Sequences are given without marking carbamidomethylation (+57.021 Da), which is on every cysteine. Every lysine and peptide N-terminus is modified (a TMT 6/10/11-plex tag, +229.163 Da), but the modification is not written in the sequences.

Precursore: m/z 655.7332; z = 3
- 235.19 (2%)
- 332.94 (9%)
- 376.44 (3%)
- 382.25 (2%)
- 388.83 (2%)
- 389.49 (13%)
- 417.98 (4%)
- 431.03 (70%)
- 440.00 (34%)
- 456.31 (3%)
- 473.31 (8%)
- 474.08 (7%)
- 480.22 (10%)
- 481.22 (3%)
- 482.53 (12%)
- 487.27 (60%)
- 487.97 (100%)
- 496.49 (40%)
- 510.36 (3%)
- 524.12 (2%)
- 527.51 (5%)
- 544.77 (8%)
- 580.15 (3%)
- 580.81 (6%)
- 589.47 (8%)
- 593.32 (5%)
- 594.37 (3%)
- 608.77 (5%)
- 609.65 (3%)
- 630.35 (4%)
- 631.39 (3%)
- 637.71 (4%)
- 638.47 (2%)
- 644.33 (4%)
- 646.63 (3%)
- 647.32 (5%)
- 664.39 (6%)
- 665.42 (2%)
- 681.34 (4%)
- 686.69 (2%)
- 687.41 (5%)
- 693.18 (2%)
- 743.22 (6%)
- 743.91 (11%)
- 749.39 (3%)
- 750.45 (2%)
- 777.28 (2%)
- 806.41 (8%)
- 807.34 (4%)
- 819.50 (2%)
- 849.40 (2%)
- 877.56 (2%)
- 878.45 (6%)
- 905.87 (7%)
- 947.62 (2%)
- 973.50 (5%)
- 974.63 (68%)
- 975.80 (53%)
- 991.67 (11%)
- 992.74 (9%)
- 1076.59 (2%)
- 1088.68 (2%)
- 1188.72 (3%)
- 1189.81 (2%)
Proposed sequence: LLAHITIPAGGVLPNIH (99%)
PTMs: only the fixed ones
Calculated mass: 1964.1774 Da
Intensity explained: 58%
Backbone bonds with an ion: 10 of 16
Precursor neutral mass: 1964.178 Da
Peak identities:
| m/z | ion |
|---|---|
| 480.22 | y4 |
| 593.32 | y5 |
| 749.39 | y7 |
| 806.41 | y8 |
| 877.56 | y9 |
| 974.63 | y10 |
| 487.97 | y10 2+ |
| 1188.72 | y12 |
| 456.31 | b2 |
| 664.39 | b4 |
| 332.94 | b4 2+ |
| 389.49 | b5 2+ |
| 878.45 | b6 |
| 440.00 | b6 2+ |
| 991.67 | b7 |
| 496.49 | b7 2+ |
| 1088.68 | b8 |
| 608.77 | b10 2+ |
| 743.91 | b13 2+ |
| 481.22 | y4 iso1 |
| 665.42 | b4 iso1 |
| 807.34 | y8 iso1 |
| 975.80 | y10 iso1 |
| 1189.81 | y12 iso1 |

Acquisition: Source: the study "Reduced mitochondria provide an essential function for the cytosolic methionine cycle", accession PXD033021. Sampled organism(s): Paratrimastix pyriformis. The sample: material: cells; tmt channels: differential centrifugation subcellular fractions (LOPIT). Digestion enzyme: trypsin. Acquisition: CID on Orbitrap Fusion. Fragment m/z values are accurate only to about 0.5.